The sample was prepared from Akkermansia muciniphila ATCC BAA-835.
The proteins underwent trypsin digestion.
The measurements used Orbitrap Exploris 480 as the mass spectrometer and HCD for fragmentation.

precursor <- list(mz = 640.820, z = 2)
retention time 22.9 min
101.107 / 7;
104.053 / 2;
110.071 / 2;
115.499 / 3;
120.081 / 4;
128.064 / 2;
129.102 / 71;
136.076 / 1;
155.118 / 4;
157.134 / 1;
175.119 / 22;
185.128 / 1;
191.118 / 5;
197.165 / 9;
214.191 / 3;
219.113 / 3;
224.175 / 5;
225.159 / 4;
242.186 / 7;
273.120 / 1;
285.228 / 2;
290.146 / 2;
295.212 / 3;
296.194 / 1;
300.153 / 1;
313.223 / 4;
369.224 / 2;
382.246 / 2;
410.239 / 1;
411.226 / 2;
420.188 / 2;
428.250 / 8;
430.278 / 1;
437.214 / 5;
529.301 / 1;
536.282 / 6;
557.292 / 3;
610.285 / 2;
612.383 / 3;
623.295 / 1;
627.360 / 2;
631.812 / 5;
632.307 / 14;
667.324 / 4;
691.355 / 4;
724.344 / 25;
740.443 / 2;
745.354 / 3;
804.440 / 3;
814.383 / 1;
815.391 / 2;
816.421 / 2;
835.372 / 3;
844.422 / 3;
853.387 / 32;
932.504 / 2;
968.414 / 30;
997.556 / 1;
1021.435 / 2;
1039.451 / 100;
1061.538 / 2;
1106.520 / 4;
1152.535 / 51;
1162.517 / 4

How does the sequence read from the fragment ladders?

The neutral mass is 1279.625 Da for the 2+ precursor at m/z 640.820.

y ions read from the C-terminal end; the starting point is water plus a proton (19.018):
y1 175.119: +156.101 = R
y2 290.146: +115.027 = D
y3 437.214: +147.068 = F
y4 536.282: +99.068 = V
y5 667.324: +131.042 = M
y6 724.344: +57.020 = G
y7 853.387: +129.043 = E
y8 968.414: +115.027 = D
y9 1039.451: +71.037 = A
y10 1152.535: +113.084 = L/I
Gap from the last y ion to MH+: 128.10 = K

The b ladder begins at 1.007 (a proton) and is read from the N-terminus:
b2 242.186: +241.179 = perhaps K + L/I (order unknown)
b3 313.223: +71.037 = A
b4 428.250: +115.027 = D
b5 557.292: +129.042 = E
b7 745.354: +188.062 = perhaps G + M, or S + T (order unknown)
b8 844.422: +99.068 = V
b10 1106.520: +262.098 = perhaps D + F, or M + M (order unknown)
Delta mass, final b ion to full peptide (MH+ minus water): 156.10 = R

The match is KLADEGMVFDR (calculated mass 1279.623 Da). Telling L from I takes more than these masses.

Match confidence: 99%
Peak identities: 1039.45 y9; 1152.54 y10; 853.39 y7; 968.41 y8; 724.34 y6; 175.12 y1; 632.31 prec-NH3++; 428.25 b4; 242.19 b2; 101.11 a1; 536.28 y4; 224.18 b2-H2O; 437.21 y3; 631.81 prec-H2O++; 313.22 b3; 1106.52 b10; 667.32 y5; 225.16 b2-NH3; 120.08 immonium F; 557.29 b5; 844.42 b8; 835.37 y7-H2O; 745.35 b7; 295.21 b3-H2O; 214.19 a2; 420.19 y3-NH3; 1021.44 y9-H2O; 290.15 y2; 104.05 immonium M; 411.23 b4-NH3; 285.23 a3; 185.13 LA internal; 529.30 a5; 296.19 b3-NH3; 410.24 b4-H2O; 157.13 LA-CO internal; 300.15 LAD internal; 273.12 y2-NH3